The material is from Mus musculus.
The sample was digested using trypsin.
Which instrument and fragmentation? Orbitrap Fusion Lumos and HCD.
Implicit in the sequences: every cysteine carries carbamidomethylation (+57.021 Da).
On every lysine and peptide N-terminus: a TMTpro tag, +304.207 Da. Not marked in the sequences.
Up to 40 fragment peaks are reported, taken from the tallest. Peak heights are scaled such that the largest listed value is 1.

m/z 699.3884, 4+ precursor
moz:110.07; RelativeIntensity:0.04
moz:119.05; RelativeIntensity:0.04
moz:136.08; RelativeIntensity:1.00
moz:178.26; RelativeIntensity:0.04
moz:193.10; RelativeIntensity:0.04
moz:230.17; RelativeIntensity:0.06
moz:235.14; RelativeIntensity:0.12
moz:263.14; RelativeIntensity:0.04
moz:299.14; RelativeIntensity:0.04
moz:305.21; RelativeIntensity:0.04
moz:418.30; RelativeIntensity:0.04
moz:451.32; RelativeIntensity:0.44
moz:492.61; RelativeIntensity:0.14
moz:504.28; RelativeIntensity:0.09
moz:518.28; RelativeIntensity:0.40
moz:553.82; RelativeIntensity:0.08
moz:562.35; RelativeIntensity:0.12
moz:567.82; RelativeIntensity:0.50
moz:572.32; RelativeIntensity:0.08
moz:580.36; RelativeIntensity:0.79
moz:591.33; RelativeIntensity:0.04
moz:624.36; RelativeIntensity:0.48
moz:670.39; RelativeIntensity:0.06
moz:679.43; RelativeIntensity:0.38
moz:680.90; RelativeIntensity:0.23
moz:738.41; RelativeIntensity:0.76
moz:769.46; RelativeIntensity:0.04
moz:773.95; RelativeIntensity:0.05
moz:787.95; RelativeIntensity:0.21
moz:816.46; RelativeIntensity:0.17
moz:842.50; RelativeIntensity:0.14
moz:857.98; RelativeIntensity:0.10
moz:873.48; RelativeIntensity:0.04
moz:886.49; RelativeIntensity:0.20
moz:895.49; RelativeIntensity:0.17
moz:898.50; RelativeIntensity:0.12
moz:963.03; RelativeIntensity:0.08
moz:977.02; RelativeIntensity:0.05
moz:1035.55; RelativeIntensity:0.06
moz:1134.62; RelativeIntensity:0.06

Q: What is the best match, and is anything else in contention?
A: LHDVEHVLIDVGTGYYVEK, probability 99%

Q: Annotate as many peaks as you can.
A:
136.08  imm. Y
580.36  y2
738.41  b10 2+
567.82  b7 2+
624.36  b8 2+
451.32  y1
518.28  b6 2+
679.43  y3
680.90  b9 2+
787.95  b11 2+
886.49  b14-H2O 2+
895.49  b14 2+
816.46  b12 2+
492.61  b10 3+
842.50  y4
898.50  b5
235.14  internal-YV-CO
562.35  y2-H2O
857.98  b13-H2O 2+
670.39  b3
1035.55  b6
1134.62  b7
977.02  b15 2+
305.21  whole tag
418.30  b1
769.46  b4
263.14  internal-YV
110.07  imm. H

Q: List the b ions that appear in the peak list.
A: b1, b3, b4, b5, b6, b7, b8, b9, b10, b11, b12, b14 and b15.

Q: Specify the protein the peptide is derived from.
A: Prefoldin subunit 5 (Pfdn5, Q9WU28), residues 76 to 94.

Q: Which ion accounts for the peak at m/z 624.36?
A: m/z 624.36 is due to b8 2+, that is, the first 8 residues (LHDVEHVL), charge 2+.

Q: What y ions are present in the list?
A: y1, y2, y3 and y4.